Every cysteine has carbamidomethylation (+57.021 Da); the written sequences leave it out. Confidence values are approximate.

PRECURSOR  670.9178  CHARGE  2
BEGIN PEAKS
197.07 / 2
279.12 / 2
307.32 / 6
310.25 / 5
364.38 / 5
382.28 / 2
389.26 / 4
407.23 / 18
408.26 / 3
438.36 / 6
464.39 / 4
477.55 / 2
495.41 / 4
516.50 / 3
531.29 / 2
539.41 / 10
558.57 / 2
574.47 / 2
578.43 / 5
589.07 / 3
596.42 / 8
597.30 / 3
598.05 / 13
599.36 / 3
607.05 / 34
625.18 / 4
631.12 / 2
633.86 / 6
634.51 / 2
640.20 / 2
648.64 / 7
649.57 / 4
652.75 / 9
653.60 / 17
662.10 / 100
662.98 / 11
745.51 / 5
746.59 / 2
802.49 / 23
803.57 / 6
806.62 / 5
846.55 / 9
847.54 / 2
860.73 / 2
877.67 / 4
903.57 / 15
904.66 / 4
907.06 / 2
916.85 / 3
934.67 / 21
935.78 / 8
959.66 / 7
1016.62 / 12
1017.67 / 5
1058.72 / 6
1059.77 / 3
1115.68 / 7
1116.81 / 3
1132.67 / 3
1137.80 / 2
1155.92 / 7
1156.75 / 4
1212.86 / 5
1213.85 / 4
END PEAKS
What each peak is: -
Best match: not identified
Precursor neutral mass: 1339.821 Da

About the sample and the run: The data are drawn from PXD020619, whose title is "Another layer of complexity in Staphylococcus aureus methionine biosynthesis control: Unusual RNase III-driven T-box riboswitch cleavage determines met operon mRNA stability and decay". Material from Staphylococcus aureus subsp. aureus str. Newman was analysed. Experimental condition: strain: Newman; material: cells; medium: chemically defined medium without methionine; treatment: methionine addition after methionine deprivation; dose: 10 mM methionine; time: 240 min after methionine addition; method: Orbitrap Elite, label-free. Protein cleavage by trypsin. Fragmentation | CID. Fragment m/z values are accurate only to about 0.5.